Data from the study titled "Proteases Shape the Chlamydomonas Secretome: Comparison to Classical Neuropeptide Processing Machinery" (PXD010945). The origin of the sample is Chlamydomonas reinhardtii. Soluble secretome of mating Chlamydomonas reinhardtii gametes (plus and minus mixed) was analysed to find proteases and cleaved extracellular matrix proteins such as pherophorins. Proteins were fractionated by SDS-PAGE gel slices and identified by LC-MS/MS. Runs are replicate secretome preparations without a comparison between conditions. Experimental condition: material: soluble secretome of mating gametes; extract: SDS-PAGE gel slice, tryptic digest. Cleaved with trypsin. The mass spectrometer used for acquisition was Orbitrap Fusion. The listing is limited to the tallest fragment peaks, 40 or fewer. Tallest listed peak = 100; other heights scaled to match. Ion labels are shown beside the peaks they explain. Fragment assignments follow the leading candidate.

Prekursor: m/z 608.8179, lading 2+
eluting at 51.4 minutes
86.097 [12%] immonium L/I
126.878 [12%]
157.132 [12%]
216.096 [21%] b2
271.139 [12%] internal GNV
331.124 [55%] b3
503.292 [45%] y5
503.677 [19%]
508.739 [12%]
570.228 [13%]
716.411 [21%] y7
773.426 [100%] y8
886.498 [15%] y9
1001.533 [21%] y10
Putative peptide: TNDIGNVGVTAR, probability 90%
Modified residues: none
Molecular formula: C49H85N17O19
Monoisotopic mass: 1215.6208 Da
Error: +0.4 ppm
Intensity explained: 82%
From protein: Alanine--tRNA ligase (CHLRE_08g368900v5, A0A2K3DH31)
Taxon: Chlamydomonas reinhardtii
Order taken from the database: T1-N2, N6-V7, G8-R12